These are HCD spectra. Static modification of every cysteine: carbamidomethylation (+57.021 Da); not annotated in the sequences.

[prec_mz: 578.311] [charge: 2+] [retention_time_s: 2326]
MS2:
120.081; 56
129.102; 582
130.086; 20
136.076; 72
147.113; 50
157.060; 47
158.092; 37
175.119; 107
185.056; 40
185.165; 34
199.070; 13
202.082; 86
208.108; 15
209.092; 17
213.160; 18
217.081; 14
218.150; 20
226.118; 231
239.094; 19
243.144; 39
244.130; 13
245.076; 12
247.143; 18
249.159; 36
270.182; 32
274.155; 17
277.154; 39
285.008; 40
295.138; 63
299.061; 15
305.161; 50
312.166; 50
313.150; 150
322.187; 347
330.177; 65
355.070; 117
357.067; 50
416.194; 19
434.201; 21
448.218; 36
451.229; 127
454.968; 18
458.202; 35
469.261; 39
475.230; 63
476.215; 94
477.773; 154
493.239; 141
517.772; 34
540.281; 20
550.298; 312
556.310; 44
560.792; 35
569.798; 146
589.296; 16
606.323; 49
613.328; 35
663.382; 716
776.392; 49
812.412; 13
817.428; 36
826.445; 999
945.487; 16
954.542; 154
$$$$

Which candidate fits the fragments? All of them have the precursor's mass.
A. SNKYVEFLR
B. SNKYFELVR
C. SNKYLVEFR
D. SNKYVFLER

C fits best. The number of matched b and y ions is 8 for A, 8 for B, 12 for C and 8 for D.

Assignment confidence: 99%
Peak labels: {"y1+": 175.119, "y2+": 322.187, "y3+": 451.229, "y4+": 550.298, "y5+": 663.382, "y6+": 826.445, "y7+": 954.542, "y7++": 477.773, "b2+": 202.082, "b3+": 330.177, "b4+": 493.239, "b5+": 606.323, "y1-NH3+": 158.092, "y2-NH3+": 305.161, "y3-NH3+": 434.201, "y7-NH3++": 469.261, "b2-NH3+": 185.056, "b3-H2O+": 312.166, "b3-NH3+": 313.150, "b4-H2O+": 475.230, "b4-NH3+": 476.215, "b5-NH3+": 589.296, "p-NH3++": 569.798, "int LV-CO": 185.165, "int LV": 213.160, "int NK": 243.144, "int YL-CO": 249.159, "int YL": 277.154, "F immonium": 120.081, "Y immonium": 136.076}